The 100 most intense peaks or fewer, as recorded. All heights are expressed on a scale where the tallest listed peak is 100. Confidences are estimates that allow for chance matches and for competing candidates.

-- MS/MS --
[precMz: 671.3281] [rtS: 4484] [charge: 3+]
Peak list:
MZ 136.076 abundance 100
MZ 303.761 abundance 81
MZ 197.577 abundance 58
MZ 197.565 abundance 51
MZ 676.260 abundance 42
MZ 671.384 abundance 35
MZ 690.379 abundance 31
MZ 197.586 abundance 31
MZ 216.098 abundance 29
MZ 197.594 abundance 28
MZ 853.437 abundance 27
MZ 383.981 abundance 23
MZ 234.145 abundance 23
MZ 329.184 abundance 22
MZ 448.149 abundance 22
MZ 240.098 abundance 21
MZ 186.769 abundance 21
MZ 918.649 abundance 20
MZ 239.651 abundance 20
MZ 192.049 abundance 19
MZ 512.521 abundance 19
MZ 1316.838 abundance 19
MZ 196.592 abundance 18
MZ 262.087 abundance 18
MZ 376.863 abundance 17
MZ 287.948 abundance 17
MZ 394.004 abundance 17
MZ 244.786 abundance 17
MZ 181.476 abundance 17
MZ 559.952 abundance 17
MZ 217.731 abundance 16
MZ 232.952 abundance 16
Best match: NM[Oxidation]ADEVIQEIYSQIQSK (very likely)
PTMs: oxidation on M2; Mass error: +2.8 ppm; Bonds covered: 6 of 16; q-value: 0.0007; Protein: Transketolase (TKT, A0A9L0SW60); Protein positions: 265-281; Neutral mass: 2010.962 Da; Residues the ladder does not order: N1-M2, A3-D4, E5-V6, I7-I10, S12-Q15, S16-K17
Identified fragments: 136.076 immonium Y, 234.145 y2, 262.087 b2, 329.184 internal SQI, 448.149 b4, 676.260 b6, 690.379 y6, 853.437 y7

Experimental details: The sample was taken from Equus caballus. Sample conditions: material: dental pulp of cheek tooth; extract: guanidine hydrochloride extract. For digestion, trypsin was used. Instrument of acquisition: Q Exactive HF.